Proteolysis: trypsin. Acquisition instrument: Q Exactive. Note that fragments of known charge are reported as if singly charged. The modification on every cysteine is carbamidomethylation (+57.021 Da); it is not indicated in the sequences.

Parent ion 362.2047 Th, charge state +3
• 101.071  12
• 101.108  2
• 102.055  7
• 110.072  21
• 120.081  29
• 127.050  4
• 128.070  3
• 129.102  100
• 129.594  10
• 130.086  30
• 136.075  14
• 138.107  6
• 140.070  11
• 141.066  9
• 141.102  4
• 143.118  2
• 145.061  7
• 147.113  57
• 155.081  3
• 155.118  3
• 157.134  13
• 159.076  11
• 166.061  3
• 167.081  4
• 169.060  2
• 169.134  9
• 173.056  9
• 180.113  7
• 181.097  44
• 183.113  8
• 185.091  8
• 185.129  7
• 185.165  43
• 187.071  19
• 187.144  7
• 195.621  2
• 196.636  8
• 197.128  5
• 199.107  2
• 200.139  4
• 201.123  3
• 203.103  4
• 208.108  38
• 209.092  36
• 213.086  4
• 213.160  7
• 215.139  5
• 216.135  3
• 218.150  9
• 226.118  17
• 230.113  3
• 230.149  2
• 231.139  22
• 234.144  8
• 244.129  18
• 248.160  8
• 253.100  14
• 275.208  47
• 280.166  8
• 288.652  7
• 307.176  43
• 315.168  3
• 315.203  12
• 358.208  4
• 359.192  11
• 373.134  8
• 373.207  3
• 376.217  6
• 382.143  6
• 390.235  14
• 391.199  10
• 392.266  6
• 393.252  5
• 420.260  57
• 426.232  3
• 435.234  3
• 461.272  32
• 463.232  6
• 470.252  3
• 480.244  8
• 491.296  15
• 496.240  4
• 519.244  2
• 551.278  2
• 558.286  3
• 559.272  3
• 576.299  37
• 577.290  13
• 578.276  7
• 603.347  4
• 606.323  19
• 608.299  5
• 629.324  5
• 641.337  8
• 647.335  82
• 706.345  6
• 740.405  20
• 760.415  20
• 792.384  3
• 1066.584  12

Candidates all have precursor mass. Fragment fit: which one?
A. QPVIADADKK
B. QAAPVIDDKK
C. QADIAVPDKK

The peptide is QPVIADADKK (A). Matched ions (b and y): 12 for A, 5 for B and 5 for C.

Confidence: near certain, 99%
What each peak is:
- a1, 101.071
- K immonium, 101.108
- y1-H2O, 129.102
- y2-NH3(2+), 129.594
- y1-NH3, 130.086
- y2(2+), 138.107
- y1, 147.113
- int(IA-CO), 157.134
- int(AD-CO), 159.076
- int(PV-CO), 169.134
- int(IA), 185.129
- int(VI-CO), 185.165
- int(AD), 187.071
- y3(2+), 195.621
- int(PV), 197.128
- b2-H2O, 208.108
- b2-NH3, 209.092
- int(VI), 213.160
- int(DK-CO), 216.135
- b2, 226.118
- y4(2+), 231.139
- int(DK), 244.129
- y2, 275.208
- y5(2+), 288.652
- b3-H2O, 307.176
- y6-H2O(2+), 315.168
- int(ADAD), 373.134
- y3-NH3, 373.207
- y3, 390.235
- b4-H2O, 420.260
- y4, 461.272
- b5-H2O, 491.296
- y5-H2O, 558.286
- y5-NH3, 559.272
- y5, 576.299
- b6-H2O, 606.323
- y6-H2O, 629.324
- y6, 647.335
- y7, 760.415
- b8-H2O, 792.384